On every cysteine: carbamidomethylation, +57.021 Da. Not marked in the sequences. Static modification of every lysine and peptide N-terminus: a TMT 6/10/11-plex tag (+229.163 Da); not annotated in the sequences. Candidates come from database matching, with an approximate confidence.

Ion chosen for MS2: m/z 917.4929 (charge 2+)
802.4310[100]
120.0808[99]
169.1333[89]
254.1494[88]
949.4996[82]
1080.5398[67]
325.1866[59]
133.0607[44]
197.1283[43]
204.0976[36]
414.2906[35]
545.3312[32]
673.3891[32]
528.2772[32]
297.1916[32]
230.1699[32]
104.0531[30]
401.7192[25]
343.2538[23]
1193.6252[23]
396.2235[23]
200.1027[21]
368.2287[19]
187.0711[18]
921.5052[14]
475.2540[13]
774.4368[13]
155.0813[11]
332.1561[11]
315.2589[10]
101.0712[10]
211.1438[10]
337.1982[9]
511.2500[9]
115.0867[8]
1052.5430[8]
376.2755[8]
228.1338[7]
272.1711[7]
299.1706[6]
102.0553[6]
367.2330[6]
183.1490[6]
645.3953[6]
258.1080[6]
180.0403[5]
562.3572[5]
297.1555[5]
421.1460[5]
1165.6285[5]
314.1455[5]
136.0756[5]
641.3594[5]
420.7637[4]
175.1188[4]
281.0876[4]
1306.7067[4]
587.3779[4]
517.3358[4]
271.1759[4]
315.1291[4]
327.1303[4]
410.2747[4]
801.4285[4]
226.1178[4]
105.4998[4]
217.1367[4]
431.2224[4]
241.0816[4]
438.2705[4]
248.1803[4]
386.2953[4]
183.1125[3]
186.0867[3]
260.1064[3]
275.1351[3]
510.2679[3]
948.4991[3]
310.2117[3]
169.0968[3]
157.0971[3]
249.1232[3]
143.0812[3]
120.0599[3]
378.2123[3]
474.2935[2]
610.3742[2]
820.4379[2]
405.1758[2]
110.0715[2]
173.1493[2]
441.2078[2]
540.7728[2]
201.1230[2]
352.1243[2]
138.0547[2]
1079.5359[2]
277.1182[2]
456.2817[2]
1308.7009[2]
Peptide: LAMQEFMILPVGAAN (99%)
Formula: C80[13C]4H137N18[15N]O22S2
Mass error: -1.0 ppm
Cleavages seen: 14 of 14
Specificity: one end was not made by the enzyme
Peak identities:
133.06	y_1
204.10	y_2
275.14	y_3
332.16	y_4
431.22	y_5
528.28	y_6
641.36	y_7
343.25	b_1
414.29	b_2
545.33	b_3
673.39	b_4
802.43	b_5
949.50	b_6
1080.54	b_7
1193.63	b_8
1306.71	b_9
186.09	y_2-18
187.07	y_2-17
258.11	y_3-17
314.15	y_4-18
315.13	y_4-17
511.25	y_6-17
315.26	a_1
386.30	a_2
517.34	a_3
645.40	a_4
774.44	a_5
921.51	a_6
1052.54	a_7
1165.63	a_8
115.09	int AA-28
143.08	int AA
157.10	int VG
169.13	int PV-28
183.15	int LP-28
197.13	int PV
200.10	int GAA
211.14	int LP
228.13	int VGA
249.12	int EF-28
254.15	int PVG
260.11	int MQ
277.12	int EF
299.17	int VGAA
310.21	int LPV
325.19	int PVGA
367.23	int LPVG
396.22	int PVGAA
405.18	int QEF
101.07	imm. Q
102.06	imm. E
104.05	imm. M
120.08	imm. F
230.17	tag ion

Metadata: The sample under study is from Homo sapiens. Experimental condition: run type: fraction series; material: corneal stroma tissue (surgical lenticule); clinical group: myopia; tmt channels: low myopia (3 pools) and high myopia (3 pools); fraction: fraction 14. Proteins were digested with trypsin. Spectra from Q Exactive, fragmentation method HCD.